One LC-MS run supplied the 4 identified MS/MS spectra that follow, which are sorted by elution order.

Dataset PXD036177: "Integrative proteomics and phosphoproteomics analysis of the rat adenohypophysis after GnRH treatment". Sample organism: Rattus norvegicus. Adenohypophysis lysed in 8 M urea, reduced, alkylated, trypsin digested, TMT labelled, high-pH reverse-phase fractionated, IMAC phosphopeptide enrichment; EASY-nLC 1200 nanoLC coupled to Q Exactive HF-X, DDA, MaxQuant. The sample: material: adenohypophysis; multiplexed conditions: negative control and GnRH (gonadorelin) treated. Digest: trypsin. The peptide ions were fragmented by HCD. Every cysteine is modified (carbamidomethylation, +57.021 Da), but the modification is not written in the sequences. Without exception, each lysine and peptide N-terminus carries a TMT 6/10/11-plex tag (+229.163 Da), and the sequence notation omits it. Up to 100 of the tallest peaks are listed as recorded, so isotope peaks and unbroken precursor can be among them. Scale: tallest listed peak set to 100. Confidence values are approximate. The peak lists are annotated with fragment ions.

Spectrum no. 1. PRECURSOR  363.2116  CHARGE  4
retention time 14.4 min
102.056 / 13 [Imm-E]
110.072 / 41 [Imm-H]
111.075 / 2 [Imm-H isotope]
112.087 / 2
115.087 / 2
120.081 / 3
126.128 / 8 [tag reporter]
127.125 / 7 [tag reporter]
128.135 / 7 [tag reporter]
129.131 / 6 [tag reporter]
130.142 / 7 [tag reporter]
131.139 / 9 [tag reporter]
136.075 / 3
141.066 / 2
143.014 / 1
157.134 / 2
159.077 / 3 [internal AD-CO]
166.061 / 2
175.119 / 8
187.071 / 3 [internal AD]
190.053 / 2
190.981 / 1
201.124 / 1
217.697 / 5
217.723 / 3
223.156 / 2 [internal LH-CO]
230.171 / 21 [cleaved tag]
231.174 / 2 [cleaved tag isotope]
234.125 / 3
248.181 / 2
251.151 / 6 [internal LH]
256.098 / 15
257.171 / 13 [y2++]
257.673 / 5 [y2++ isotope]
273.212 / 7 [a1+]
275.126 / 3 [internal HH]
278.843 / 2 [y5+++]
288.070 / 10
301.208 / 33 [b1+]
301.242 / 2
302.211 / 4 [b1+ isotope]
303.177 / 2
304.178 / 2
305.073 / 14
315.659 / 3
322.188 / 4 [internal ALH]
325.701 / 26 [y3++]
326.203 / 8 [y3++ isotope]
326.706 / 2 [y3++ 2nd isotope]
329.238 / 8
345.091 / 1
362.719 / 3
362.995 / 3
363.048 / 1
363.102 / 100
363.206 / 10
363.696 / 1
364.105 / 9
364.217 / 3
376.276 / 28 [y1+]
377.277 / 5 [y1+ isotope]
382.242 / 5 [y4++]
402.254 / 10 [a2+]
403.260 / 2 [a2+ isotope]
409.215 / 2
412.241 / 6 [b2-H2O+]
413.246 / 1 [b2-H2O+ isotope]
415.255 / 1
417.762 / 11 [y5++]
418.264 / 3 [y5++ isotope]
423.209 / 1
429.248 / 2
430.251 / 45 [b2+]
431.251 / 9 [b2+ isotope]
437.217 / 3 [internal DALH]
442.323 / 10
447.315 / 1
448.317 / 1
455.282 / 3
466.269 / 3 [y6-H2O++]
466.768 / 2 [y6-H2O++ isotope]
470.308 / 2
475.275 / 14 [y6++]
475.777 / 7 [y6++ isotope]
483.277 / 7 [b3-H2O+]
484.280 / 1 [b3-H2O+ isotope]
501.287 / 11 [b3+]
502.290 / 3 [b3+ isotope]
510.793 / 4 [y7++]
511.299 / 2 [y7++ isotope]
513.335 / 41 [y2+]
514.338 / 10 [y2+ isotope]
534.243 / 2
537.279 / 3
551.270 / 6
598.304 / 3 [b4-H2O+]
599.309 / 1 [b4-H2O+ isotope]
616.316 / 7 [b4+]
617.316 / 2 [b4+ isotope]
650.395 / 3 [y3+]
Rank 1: AEADALHHK
Assignment confidence: near certain, 99%
Measured neutral mass: 1448.817 Da
Stretches of unproven order: none

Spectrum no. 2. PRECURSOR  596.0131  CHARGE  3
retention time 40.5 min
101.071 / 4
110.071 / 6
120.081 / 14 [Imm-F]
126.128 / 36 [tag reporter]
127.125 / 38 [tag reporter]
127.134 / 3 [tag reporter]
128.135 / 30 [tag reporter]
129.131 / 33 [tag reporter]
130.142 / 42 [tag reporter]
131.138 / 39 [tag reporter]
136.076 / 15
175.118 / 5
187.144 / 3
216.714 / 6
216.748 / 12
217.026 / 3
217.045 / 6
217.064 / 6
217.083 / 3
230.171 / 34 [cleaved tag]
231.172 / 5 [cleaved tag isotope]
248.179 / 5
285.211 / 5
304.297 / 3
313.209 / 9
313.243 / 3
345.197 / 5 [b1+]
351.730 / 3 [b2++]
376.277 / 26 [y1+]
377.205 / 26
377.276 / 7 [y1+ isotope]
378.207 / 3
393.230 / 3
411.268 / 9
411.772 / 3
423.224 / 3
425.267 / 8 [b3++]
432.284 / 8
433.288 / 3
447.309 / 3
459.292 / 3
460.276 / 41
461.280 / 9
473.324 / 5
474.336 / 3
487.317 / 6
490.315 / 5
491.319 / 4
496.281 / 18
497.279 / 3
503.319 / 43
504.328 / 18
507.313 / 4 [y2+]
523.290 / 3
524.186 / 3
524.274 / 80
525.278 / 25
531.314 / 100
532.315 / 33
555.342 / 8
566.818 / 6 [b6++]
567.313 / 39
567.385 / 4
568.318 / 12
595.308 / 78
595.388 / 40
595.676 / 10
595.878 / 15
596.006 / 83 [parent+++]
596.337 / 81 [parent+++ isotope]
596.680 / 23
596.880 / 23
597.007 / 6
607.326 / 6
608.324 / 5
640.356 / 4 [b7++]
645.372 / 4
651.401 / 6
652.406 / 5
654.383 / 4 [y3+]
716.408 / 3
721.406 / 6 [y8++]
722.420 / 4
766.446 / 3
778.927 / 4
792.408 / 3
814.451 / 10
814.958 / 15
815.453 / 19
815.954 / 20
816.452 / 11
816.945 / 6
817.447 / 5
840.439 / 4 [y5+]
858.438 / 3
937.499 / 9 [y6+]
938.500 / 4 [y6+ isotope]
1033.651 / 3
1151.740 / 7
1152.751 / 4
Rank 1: DKFPGEFMK
Assignment confidence: very likely, 90%
Measured neutral mass: 1785.017 Da
Stretches of unproven order: G5-E6

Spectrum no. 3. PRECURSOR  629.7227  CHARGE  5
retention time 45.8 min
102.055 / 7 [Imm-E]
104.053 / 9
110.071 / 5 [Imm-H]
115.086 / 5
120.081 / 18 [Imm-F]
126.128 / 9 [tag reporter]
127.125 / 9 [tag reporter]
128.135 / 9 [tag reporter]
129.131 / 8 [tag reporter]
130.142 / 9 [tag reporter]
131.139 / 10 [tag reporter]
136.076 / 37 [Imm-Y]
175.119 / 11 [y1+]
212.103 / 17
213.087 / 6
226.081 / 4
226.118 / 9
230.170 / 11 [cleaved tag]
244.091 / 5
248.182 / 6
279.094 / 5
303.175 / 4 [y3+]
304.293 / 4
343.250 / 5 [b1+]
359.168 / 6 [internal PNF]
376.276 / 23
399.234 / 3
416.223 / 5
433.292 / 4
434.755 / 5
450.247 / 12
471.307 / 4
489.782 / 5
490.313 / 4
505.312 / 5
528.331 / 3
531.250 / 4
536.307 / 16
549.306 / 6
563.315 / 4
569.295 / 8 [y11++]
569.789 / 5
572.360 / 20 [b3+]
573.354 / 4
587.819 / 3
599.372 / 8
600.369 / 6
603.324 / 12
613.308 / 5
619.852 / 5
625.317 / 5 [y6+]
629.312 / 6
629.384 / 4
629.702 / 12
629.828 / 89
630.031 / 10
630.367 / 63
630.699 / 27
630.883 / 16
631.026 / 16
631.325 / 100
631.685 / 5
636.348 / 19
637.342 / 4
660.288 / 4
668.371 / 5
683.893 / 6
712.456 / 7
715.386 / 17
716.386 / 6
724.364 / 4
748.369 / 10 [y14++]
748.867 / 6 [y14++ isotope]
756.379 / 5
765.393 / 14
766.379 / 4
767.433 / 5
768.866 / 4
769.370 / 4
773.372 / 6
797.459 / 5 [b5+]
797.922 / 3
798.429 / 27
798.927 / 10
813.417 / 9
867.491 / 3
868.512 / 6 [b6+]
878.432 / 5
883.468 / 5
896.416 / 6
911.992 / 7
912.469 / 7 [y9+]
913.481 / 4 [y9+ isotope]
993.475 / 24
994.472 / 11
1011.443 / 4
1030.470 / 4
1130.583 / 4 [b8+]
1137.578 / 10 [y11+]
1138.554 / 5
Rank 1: LTQPQAFDYNEIPNFPQSTVQGHAGR
Assignment confidence: near certain, 99%
Measured neutral mass: 3143.577 Da
Stretches of unproven order: T2-Q3, P4-Q5, F7-D8, Y9-I12, P13-F15, P16-Q17, S18-V20, Q21-H23, A24-G25

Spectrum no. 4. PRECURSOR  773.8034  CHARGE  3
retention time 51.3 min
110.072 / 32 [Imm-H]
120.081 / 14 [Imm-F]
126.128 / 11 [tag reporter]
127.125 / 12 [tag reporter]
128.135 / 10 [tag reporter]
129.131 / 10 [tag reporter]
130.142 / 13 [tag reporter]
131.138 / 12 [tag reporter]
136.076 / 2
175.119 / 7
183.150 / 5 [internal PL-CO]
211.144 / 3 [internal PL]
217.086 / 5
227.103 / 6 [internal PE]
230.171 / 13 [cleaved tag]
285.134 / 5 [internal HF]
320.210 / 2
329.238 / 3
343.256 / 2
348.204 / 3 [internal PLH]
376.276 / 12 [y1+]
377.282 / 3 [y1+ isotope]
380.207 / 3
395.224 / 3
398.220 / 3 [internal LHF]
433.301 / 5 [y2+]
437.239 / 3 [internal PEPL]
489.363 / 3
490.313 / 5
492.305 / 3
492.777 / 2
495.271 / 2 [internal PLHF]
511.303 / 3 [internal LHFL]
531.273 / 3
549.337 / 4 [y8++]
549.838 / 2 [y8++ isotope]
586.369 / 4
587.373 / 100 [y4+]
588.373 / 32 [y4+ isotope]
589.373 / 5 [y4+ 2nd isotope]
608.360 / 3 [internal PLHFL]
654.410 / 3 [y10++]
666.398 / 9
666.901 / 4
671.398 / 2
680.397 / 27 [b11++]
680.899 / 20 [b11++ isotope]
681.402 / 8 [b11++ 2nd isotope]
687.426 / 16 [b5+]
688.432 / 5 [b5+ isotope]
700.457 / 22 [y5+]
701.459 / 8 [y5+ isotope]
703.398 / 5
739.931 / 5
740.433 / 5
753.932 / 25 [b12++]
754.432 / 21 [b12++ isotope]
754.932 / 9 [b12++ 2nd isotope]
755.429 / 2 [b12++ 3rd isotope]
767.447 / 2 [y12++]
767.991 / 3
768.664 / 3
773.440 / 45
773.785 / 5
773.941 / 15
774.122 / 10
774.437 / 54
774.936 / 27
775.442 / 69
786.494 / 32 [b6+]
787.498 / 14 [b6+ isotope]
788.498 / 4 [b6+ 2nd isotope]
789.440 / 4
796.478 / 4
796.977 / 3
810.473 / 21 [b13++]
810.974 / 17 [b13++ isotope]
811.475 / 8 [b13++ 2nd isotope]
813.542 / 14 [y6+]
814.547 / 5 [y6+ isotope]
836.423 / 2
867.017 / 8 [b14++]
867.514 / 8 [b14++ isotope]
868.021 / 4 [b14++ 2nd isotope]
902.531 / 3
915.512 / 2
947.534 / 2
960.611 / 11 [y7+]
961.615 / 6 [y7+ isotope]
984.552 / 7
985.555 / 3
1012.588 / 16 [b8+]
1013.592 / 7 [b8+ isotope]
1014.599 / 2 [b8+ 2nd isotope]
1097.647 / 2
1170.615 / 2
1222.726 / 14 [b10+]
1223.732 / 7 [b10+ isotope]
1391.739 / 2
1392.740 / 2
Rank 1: GTSIVVPEPLHFLLPGGK
Assignment confidence: near certain, 99%
Measured neutral mass: 2318.388 Da
Stretches of unproven order: G1-V5, P7-E8, P9-L10, P15-G16